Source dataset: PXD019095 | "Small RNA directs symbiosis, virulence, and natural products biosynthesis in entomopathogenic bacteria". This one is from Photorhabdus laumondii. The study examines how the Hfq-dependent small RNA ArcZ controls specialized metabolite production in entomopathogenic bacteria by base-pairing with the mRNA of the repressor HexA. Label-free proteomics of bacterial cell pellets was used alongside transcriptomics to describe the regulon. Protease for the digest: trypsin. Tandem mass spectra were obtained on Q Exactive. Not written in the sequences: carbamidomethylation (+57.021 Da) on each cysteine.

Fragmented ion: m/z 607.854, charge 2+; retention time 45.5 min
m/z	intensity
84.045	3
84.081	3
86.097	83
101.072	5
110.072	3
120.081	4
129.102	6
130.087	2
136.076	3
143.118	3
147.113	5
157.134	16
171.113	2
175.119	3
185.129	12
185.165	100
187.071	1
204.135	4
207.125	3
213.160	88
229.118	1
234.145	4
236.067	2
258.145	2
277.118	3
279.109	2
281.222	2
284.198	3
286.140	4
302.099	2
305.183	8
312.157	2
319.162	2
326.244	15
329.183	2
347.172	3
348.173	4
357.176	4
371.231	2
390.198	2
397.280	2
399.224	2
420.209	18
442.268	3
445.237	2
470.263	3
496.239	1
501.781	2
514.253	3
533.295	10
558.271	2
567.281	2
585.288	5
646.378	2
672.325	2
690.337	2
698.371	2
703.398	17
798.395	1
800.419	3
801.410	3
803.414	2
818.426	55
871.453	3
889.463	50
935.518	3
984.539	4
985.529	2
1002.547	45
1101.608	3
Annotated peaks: [(147.113, "y1 +K"), (234.145, "y2 +S"), (305.183, "y3 +A"), (420.209, "y4 +D"), (533.295, "y5 +I"), (646.378, "y6 +L"), (703.398, "y7 +G"), (818.426, "y8 +D"), (889.463, "y9 +A"), (445.237, "y9++"), (1002.547, "y10 +L"), (501.781, "y10++"), (1101.608, "y11 +V"), (213.160, "b2 +LV"), (326.244, "b3 +L"), (397.280, "b4 +A"), (129.102, "y1-H2O"), (130.087, "y1-NH3"), (800.419, "y8-H2O"), (871.453, "y9-H2O"), (984.539, "y10-H2O"), (985.529, "y10-NH3"), (185.165, "a2"), (143.118, "GL-CO internal"), (157.134, "LA-CO internal"), (171.113, "GL internal"), (185.129, "LA internal"), (187.071, "AD internal"), (229.118, "ID internal"), (284.198, "VLA internal"), (286.140, "DGL internal"), (357.176, "LADG internal"), (399.224, "VLAD internal"), (84.081, "K-NH3 immonium"), (86.097, "L/I immonium")]
Assignment: LVLADGLIDASK
Reliability: almost certain
Mods: none
Formula: C54H95N13O18
Theoretical neutral mass: 1213.6918 Da
Intensity explained: 87%
Bond coverage: 11 of 11
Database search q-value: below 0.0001
Taxon: Photorhabdus laumondii